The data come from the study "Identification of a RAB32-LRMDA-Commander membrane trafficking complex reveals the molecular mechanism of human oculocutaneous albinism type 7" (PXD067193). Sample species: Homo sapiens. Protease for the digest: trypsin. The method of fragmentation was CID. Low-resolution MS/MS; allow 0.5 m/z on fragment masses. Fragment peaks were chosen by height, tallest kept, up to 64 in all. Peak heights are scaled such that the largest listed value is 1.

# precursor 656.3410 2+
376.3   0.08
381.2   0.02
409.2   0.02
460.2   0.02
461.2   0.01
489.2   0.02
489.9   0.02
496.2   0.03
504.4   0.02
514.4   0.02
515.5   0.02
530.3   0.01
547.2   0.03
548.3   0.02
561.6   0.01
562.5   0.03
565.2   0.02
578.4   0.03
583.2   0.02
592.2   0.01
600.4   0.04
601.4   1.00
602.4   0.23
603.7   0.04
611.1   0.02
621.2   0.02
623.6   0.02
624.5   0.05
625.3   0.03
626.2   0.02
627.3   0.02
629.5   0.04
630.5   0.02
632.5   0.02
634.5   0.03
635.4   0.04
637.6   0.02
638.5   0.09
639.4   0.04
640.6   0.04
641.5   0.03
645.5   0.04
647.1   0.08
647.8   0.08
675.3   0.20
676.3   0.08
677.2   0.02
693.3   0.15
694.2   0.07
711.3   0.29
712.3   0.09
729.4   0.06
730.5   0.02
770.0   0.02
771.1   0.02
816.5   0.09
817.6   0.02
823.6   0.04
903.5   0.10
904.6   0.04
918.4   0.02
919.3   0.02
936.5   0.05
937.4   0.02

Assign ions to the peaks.
m/z 376.3: y_1 +K[TMT6plex]
m/z 504.4: y_3 +GA
m/z 601.4: y_4 +P
m/z 729.4: y_5 +Q
m/z 816.5: y_6 +S
m/z 903.5: y_7 +S
m/z 409.2: b_4
m/z 496.2: b_5 +S
m/z 583.2: b_6 +S
m/z 711.3: b_7 +Q
m/z 936.5: b_10 +PGA
m/z 565.2: b_6-H2O
m/z 693.3: b_7-H2O
m/z 918.4: b_10-H2O
m/z 381.2: a_4
m/z 602.4: y_4 M+1
m/z 712.3: b_7 M+1
m/z 730.5: y_5 M+1
m/z 817.6: y_6 M+1
m/z 904.6: y_7 M+1
m/z 937.4: b_10 M+1

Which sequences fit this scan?
1) STGYSSQPGAK[TMT6plex] [high]

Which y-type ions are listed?
y1, y3, y4, y5, y6 and y7.

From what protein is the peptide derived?
WASH complex subunit 5 (WASHC5, Q12768), residues 192 to 202.